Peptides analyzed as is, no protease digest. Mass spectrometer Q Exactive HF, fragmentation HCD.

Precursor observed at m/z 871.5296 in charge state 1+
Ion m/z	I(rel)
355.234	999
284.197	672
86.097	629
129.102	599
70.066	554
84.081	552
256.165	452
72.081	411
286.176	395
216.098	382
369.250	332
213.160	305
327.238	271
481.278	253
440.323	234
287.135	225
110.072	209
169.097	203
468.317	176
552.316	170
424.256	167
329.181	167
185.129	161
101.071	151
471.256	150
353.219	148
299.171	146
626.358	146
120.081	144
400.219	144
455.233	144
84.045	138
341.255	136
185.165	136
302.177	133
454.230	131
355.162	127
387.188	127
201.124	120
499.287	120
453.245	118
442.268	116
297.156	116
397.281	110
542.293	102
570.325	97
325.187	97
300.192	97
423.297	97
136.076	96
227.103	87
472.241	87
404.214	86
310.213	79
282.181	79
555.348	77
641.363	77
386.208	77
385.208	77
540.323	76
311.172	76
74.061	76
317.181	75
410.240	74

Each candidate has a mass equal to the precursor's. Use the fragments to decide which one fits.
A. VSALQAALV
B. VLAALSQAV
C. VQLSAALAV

Answer: B

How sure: confident
Peak annotations: {"b4": 355.234, "b3": 284.197, "Imm-L/I": 86.097, "int(LAA)": 256.165, "Imm-V": 72.081, "int(LAAL)": 369.250, "b2": 213.160, "a4": 327.238, "a5": 440.323, "int(SQA)": 287.135, "b5": 468.317, "int(LSQ)": 329.181, "Imm-Q": 101.071, "y3-H2O": 299.171, "int(ALSQ)": 400.219, "Imm-Q-NH3": 84.045, "a2": 185.165, "y4-NH3": 387.188, "y5-H2O": 499.287, "y6-H2O": 570.325, "y4": 404.214, "b6": 555.348, "y7-H2O": 641.363, "int(LSQ-H2O)": 311.172, "y3": 317.181}